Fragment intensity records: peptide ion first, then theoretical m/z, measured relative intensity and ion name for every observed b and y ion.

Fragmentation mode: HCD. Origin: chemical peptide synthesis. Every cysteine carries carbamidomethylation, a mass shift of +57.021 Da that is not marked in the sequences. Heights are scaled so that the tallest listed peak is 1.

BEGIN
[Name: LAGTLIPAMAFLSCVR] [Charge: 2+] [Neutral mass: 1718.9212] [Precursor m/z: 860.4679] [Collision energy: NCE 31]
m/z, Abundance, ion
175.119, 0.010, y1
185.128, 0.020, b2
242.150, 0.020, b3
343.198, 0.110, b4
456.282, 0.150, b5
521.250, 0.020, y4
569.366, 0.020, b6
576.289, 0.020, y10²⁺
634.334, 0.010, y5
781.403, 0.030, y6
852.440, 0.040, y7
983.480, 0.030, y8
1054.517, 0.030, y9
1151.570, 1.000, y10
1264.654, 0.100, y11
1377.738, 0.030, y12
END

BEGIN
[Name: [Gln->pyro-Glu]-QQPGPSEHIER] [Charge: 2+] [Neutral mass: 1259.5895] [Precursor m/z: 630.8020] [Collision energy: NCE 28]
m/z, Abundance, ion
175.119, 0.040, y1
240.098, 0.050, b2
304.162, 0.040, y2
337.151, 0.020, b3
394.172, 0.020, b4
417.246, 0.030, y3
434.220, 0.120, y7²⁺
462.730, 0.050, y8²⁺
511.257, 1.000, y9²⁺
554.305, 0.060, y4
683.347, 0.020, y5
770.379, 0.020, y6
844.358, 0.020, b8
867.432, 0.060, y7
924.453, 0.050, y8
957.442, 0.010, b9
1021.506, 0.070, y9
1086.485, 0.020, b10
END

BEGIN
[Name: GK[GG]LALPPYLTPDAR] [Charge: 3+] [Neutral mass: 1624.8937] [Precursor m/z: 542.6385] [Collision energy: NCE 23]
m/z, Abundance, ion
229.622, 0.110, y4²⁺
246.156, 0.140, y2
280.145, 0.090, y5²⁺
299.190, 0.010, b5²⁺
300.167, 0.040, b2
336.687, 0.030, y6²⁺
347.716, 0.260, b6²⁺
361.183, 0.010, y3
396.242, 0.190, b7²⁺
413.251, 0.050, b3
458.236, 0.490, y4
466.745, 0.050, y8²⁺
477.774, 0.130, b8²⁺
484.288, 0.080, b4
515.272, 1.000, y9²⁺
534.316, 0.150, b9²⁺
559.283, 0.460, y5
571.814, 0.040, y10²⁺
584.840, 0.110, b10²⁺
597.372, 0.770, b5
672.367, 0.330, y6
694.425, 0.090, b6
835.431, 0.160, y7
932.484, 0.320, y8
954.541, 0.230, b8
1029.536, 0.020, y9
1067.625, 0.060, b9
1168.672, 0.030, b10
END

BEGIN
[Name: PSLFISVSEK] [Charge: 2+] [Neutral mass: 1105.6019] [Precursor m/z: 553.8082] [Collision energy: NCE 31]
m/z, Abundance, ion
147.113, 0.470, y1
185.092, 0.720, b2
276.155, 0.090, y2
298.176, 0.350, b3
363.187, 0.440, y3
445.245, 0.210, b4
462.256, 0.170, y4
549.288, 0.580, y5
558.329, 0.090, b5
662.372, 0.660, y6
809.440, 0.920, y7
922.524, 0.670, y8
1009.556, 1.000, y9
END

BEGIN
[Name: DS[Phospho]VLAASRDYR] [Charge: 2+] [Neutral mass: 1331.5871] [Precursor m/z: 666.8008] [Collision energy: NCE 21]
m/z, Abundance, ion
175.119, 0.020, y1
338.182, 1.000, y2
384.193, 0.020, y6²⁺
419.712, 0.060, y7²⁺
453.209, 0.010, y3
476.254, 0.070, y8²⁺
525.788, 0.160, y9²⁺
566.222, 0.010, b5
609.287, 0.270, y10²⁺
696.342, 0.020, y5
767.379, 0.020, y6
880.392, 0.010, b8
995.419, 0.430, b9
1158.483, 0.010, b10
END

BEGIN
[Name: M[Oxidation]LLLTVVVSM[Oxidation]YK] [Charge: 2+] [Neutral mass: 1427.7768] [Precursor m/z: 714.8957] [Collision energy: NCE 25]
m/z, Abundance, ion
147.113, 0.070, y1
261.127, 0.610, b2
310.176, 0.020, y2
374.211, 1.000, b3
457.212, 0.060, y3
487.295, 0.240, b4
544.244, 0.200, y4
588.343, 0.120, b5
643.312, 0.200, y5
687.411, 0.070, b6
742.380, 0.440, y6
786.479, 0.050, b7
841.449, 0.370, y7
885.548, 0.020, b8
942.496, 0.820, y8
1055.581, 0.720, y9
1168.665, 0.430, y10
1281.749, 0.020, y11
END

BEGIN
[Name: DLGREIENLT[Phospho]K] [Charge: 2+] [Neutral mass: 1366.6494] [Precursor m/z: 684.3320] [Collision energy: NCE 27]
m/z, Abundance, ion
147.113, 0.190, y1
229.118, 0.020, b2
328.127, 0.060, y2
441.211, 0.020, y3
442.241, 0.030, b4
464.230, 0.070, b8²⁺
520.772, 0.040, b9²⁺
555.254, 0.090, y4
570.276, 0.060, y9²⁺
571.283, 0.100, b5
626.818, 1.000, y10²⁺
797.380, 0.020, y6
813.410, 0.240, b7
927.453, 0.180, b8
1040.537, 0.460, b9
END